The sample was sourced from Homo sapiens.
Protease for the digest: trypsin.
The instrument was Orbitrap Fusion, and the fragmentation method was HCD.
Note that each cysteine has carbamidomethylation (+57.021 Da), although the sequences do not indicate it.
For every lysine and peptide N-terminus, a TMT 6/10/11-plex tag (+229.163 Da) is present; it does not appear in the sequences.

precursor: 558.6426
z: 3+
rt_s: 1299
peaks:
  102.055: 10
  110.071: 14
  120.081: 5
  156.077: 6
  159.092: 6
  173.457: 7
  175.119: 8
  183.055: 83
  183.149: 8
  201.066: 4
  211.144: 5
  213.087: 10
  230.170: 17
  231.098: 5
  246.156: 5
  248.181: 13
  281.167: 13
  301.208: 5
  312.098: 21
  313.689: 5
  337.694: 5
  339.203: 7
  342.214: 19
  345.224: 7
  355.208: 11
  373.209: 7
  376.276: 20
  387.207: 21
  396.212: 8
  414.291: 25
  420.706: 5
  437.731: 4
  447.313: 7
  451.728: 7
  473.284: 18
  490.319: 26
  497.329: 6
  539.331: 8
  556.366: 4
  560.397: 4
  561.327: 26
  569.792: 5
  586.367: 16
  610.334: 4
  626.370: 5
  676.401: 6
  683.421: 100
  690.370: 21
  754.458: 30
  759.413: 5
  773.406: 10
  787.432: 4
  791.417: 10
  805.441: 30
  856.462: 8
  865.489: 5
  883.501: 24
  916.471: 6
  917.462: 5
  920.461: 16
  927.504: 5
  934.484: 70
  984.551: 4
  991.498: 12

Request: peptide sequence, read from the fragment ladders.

The neutral mass of the precursor (m/z 558.6426, 3+) is 1672.906 Da.

Stepping through the y ions from the C-terminus, beginning from water plus a proton (19.018):
y1 175.119: +156.101 = R
y2 246.156: +71.037 = A
y3 345.224: +99.068 = V
y4 473.284: +128.060 = Q
y5 586.367: +113.083 = L/I
y6 683.421: +97.054 = P
y7 754.458: +71.037 = A
y8 883.501: +129.043 = E
y9 984.551: +101.050 = T
Going from the last y ion to the whole peptide (MH+): 689.36 = a gap that this step does not resolve

b ladder, read from the N-terminal end, beginning with a proton (1.007):
b1 301.208: +300.201 = A with the terminal +229.16
b2 414.291: +113.083 = L/I
b3 561.327: +147.036 = M(+15.99)
b4 690.370: +129.043 = E
b5 791.417: +101.047 = T
b6 920.461: +129.044 = E
b7 991.498: +71.037 = A

With a calculated mass of 1672.902 Da, ALM[+15.9949]ETEAPLQVAR is the matched peptide. Caveat: nothing in these steps tells L from I.

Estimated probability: 99%
Marked peaks:
102.055 → immonium E
175.119 → y1
183.149 → int PL-CO
211.144 → int PL
213.087 → int ET-H2O
230.170 → intact tag
231.098 → int ET
246.156 → y2
301.208 → b1
339.203 → int PLQ
342.214 → y6²⁺
345.224 → y3
414.291 → b2
473.284 → y4
497.329 → b3-CH4SO
561.327 → b3
586.367 → y5
626.370 → b4-CH4SO
683.421 → y6
690.370 → b4
754.458 → y7
773.406 → b5-H2O
791.417 → b5
856.462 → b6-CH4SO
865.489 → y8-H2O
883.501 → y8
920.461 → b6
927.504 → b7-CH4SO
984.551 → y9
991.498 → b7